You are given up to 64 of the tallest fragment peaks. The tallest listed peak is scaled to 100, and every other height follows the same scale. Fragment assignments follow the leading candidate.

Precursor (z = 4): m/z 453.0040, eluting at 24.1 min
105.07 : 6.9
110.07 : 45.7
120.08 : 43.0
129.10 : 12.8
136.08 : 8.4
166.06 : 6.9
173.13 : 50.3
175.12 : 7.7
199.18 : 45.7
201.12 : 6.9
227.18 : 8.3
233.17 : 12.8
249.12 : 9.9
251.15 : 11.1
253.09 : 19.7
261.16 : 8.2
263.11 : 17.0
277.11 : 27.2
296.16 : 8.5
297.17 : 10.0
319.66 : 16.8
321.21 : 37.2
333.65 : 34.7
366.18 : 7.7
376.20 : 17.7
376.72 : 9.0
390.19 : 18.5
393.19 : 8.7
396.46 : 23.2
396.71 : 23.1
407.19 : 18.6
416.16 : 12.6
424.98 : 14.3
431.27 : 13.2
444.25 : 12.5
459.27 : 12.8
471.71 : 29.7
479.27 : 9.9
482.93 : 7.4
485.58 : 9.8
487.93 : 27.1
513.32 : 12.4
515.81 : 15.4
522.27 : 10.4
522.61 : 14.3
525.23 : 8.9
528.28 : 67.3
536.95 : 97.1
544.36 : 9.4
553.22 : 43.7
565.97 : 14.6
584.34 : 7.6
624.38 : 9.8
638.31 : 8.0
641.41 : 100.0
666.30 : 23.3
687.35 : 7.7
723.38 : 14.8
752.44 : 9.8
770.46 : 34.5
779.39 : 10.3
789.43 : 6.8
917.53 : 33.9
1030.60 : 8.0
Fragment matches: 431.27 -> y3; 544.36 -> y4; 641.41 -> y5; 321.21 -> y5²⁺; 770.46 -> y6; 917.53 -> y7; 459.27 -> y7²⁺; 1030.60 -> y8; 515.81 -> y8²⁺; 444.25 -> y10³⁺; 723.38 -> y11²⁺; 528.28 -> y12³⁺; 396.46 -> y12⁴⁺; 565.97 -> y13³⁺; 227.18 -> b2; 479.27 -> b4; 779.39 -> b6; 390.19 -> b6²⁺; 129.10 -> y1-H2O; 624.38 -> y5-NH3; 752.44 -> y6-H2O; 376.72 -> y6-H2O²⁺; 199.18 -> a2; 233.17 -> internal LF-CO; 251.15 -> internal LH; 253.09 -> internal HD; 261.16 -> internal LF; 366.18 -> internal LHD; 416.16 -> internal DFH(ox); 553.22 -> internal HDFH(ox); 110.07 -> immonium H; 120.08 -> immonium F; 396.71 -> y12⁴⁺ iso1
Assignment: LLHDFH(ox)LFEPIRQK
Probability: 50%
Alternatives: LLH(ox)DFHLFEPIRQK (15%)
The peaks do not settle the modification site.
Neutral mass: 1807.987 Da

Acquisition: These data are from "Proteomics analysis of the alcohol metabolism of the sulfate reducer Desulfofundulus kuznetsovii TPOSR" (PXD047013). The specimen is from Desulfofundulus sp. TPOSR. Recorded for this sample: strain: TPOSR (DSM 110707); genome: GCF_011393055.1; material: cells; treatment: lactate (20 mM) as electron donor; time: mid-exponential phase. The protease here was trypsin. The fragmentation method was HCD, and the measurements were made on Orbitrap Exploris 480.